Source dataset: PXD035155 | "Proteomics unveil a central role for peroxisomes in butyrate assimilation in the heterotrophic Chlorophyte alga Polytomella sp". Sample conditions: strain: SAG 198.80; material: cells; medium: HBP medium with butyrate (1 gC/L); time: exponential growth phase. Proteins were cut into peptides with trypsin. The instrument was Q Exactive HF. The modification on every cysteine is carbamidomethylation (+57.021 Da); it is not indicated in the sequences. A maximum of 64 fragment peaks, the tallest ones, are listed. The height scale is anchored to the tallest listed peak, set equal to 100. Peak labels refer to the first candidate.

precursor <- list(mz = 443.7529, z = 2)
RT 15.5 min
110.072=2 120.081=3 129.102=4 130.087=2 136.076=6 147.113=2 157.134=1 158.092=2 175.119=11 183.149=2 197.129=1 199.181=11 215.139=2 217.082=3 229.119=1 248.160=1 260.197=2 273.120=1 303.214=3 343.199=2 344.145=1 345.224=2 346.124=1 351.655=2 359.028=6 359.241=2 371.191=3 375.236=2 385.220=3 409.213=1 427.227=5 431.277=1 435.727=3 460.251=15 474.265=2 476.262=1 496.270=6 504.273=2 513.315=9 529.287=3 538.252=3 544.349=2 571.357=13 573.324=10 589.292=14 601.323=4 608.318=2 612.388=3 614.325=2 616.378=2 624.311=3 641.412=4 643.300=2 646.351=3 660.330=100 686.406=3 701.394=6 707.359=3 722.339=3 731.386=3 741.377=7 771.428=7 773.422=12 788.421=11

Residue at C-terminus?
Arginine (R).

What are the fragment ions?
y1 +R = 175.119, y4 +GLD = 460.251, y5 +E = 589.292, y6 +A = 660.330, y7 +I = 773.422, y1-NH3 = 158.092, y2-NH3 = 273.120, y3-H2O = 385.220, y6-NH3 = 643.300, a2 = 199.181, internal LD = 229.119, internal IAEG = 371.191

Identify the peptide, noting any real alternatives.
LIAEGLDR (prob. 99%)

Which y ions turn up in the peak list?
y1, y4, y5, y6 and y7.

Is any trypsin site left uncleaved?
It has none.

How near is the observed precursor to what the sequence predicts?
From the calculated m/z, 443.7533, an error of -0.8 ppm follows.

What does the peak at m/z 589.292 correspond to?
For m/z 589.292, the assignment is y5: the last 5 residues (EGLDR), charge 1+.